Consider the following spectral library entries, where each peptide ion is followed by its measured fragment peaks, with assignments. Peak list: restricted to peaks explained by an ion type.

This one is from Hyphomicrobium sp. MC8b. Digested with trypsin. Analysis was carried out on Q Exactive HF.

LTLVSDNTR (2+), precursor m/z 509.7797
[
(72.081, 34) = imm(V);
(74.061, 3) = imm(T);
(86.097, 100) = imm(L/I);
(112.087, 3) = imm(R-NH3);
(158.092, 6) = y1-NH3;
(175.119, 17) = y1;
(187.144, 30) = a2;
(197.128, 18) = b2-H2O;
(215.139, 16) = b2;
(259.140, 2) = y2-NH3;
(310.212, 12) = b3-H2O;
(390.210, 19) = y3;
(505.239, 3) = y4;
(592.268, 41) = y5;
(691.338, 31) = y6;
(804.420, 23) = y7;
(905.465, 6) = y8
]
Confidence: secure, 99%

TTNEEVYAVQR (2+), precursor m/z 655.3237
[
(136.076, 23) = imm(Y);
(175.106, 22) = a2;
(175.121, 43) = y1;
(185.092, 17) = b2-H2O;
(203.103, 24) = b2;
(216.098, 20) = int(TN);
(226.082, 18) = int(NE-H2O);
(244.091, 33) = int(NE);
(286.152, 9) = y2-NH3;
(303.177, 7) = y2;
(373.134, 21) = int(NEE);
(402.245, 17) = y3;
(473.283, 39) = y4;
(636.346, 100) = y5;
(735.413, 63) = y6;
(864.458, 54) = y7;
(993.495, 30) = y8;
(1090.510, 6) = y9-NH3;
(1107.537, 36) = y9
]
Confidence: secure, 99%

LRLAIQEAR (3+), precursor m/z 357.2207
[
(84.045, 24) = imm(E-H2O);
(86.097, 100) = imm(L/I);
(101.071, 12) = imm(Q);
(102.055, 2) = imm(E);
(112.088, 8) = imm(R-NH3);
(157.109, 1) = y1-H2O;
(158.092, 13) = y1-NH3;
(175.119, 34) = y1;
(229.130, 6) = y2-NH3;
(243.127, 4) = y4-H2O^2+;
(246.156, 24) = y2;
(253.166, 22) = b2-NH3;
(270.191, 17) = b2;
(355.281, 7) = a3;
(366.253, 2) = b3-NH3;
(375.199, 13) = y3;
(383.274, 12) = b3;
(426.318, 26) = a4;
(454.313, 35) = b4;
(485.244, 3) = y4-H2O;
(486.230, 16) = y4-NH3;
(503.255, 9) = y4;
(539.402, 12) = a5;
(567.399, 4) = b5
]
Confidence: secure, 99%

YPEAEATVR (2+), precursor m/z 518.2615
[
(72.081, 43) = imm(V);
(84.045, 12) = imm(E-H2O);
(102.056, 10) = imm(E);
(112.087, 15) = imm(R-NH3);
(136.076, 100) = imm(Y);
(158.092, 23) = y1-NH3;
(175.119, 96) = y1;
(233.126, 20) = a2;
(257.158, 5) = y2-NH3;
(261.123, 16) = b2;
(274.189, 5) = y2;
(298.140, 13) = int(PEA);
(375.233, 5) = y3;
(436.728, 21) = y8^2+;
(446.272, 34) = y4;
(575.315, 24) = y5;
(646.351, 84) = y6;
(757.382, 20) = y7-H2O;
(775.393, 84) = y7;
(872.443, 18) = y8
]
Confidence: secure, 99%

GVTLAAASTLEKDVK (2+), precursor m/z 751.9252
[
(129.102, 87) = a2;
(130.086, 12) = y1-NH3;
(147.113, 27) = y1;
(157.097, 38) = b2;
(185.128, 14) = int(LA);
(187.144, 50) = int(TL-CO);
(197.126, 8) = int(TL-H2O);
(214.118, 6) = int(AAA);
(215.139, 39) = int(TL);
(240.134, 94) = b3-H2O;
(243.134, 6) = int(LE);
(246.180, 35) = y2;
(256.165, 10) = int(LAA);
(258.145, 100) = b3;
(286.174, 19) = int(TLA);
(343.196, 10) = y3-H2O;
(353.218, 27) = b4-H2O;
(361.207, 15) = y3;
(371.229, 15) = b4;
(408.223, 4) = y7-NH3^2+;
(424.255, 13) = b5-H2O;
(442.265, 6) = b5;
(489.305, 31) = y4;
(495.291, 13) = b6-H2O;
(513.304, 7) = b6;
(618.351, 19) = y5;
(731.426, 17) = y6;
(832.474, 17) = y7;
(901.494, 6) = y8-H2O;
(919.512, 46) = y8;
(990.547, 62) = y9;
(1043.561, 4) = y10-H2O;
(1061.583, 80) = y10;
(1114.616, 4) = y11-H2O;
(1132.621, 71) = y11;
(1245.688, 16) = y12;
(1346.743, 5) = y13
]
Confidence: secure, 99%

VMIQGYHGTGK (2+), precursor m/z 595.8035
[
(84.045, 3) = imm(Q-NH3);
(84.081, 11) = imm(K-NH3);
(86.097, 48) = imm(L/I);
(101.071, 5) = imm(Q);
(104.053, 11) = imm(M);
(110.071, 25) = imm(H);
(129.102, 29) = y1-H2O;
(130.086, 6) = y1-NH3;
(147.113, 11) = y1;
(195.086, 4) = int(HG);
(203.121, 100) = a2;
(231.116, 62) = b2;
(242.150, 6) = int(IQ);
(344.196, 6) = y4-H2O;
(358.149, 4) = int(GYH);
(362.203, 24) = y4;
(415.695, 15) = y8-NH3^2+;
(481.248, 5) = y5-H2O;
(499.263, 26) = y5;
(719.347, 36) = y7;
(830.383, 28) = y8-NH3;
(847.402, 12) = y8;
(960.493, 19) = y9
]
Confidence: secure, 99%